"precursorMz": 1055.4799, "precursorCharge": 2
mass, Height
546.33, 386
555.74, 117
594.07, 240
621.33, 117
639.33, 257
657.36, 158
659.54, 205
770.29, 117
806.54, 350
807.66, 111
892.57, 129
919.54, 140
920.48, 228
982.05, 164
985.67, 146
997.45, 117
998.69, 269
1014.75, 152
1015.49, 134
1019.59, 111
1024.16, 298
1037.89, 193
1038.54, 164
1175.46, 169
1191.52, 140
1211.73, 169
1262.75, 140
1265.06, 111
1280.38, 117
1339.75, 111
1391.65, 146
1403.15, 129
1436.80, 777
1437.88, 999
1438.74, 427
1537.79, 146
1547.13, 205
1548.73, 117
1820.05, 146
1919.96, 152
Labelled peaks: 546.33 [y5], 659.54 [y6], 806.54 [y7], 919.54 [y8], 1211.73 [y10], 1339.75 [y11], 1436.80 [y12], 1537.79 [y13], 1191.52 [b11], 657.36 [b7-NH3], 807.66 [y7 M+1]
Putative IDs:
* GNDDGNTPQYEIM(+15.99)IGNVTR 90%
Elemental formula: C86H136N26O34S
Calculated mass: 2108.9433 Da
Matched intensity: 32%
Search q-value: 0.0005
Observed mass: 2108.945 Da
Residues whose order the peaks leave open: G1-N6, Y10-E11, G15-R19

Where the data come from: Organisms in this study: Bathymodiolus thermophilus and Bathymodiolus azoricus. Sample details: material: gill tissue. Peptides were generated by digestion with trypsin. Expect fragment mass errors of up to 0.5 m/z.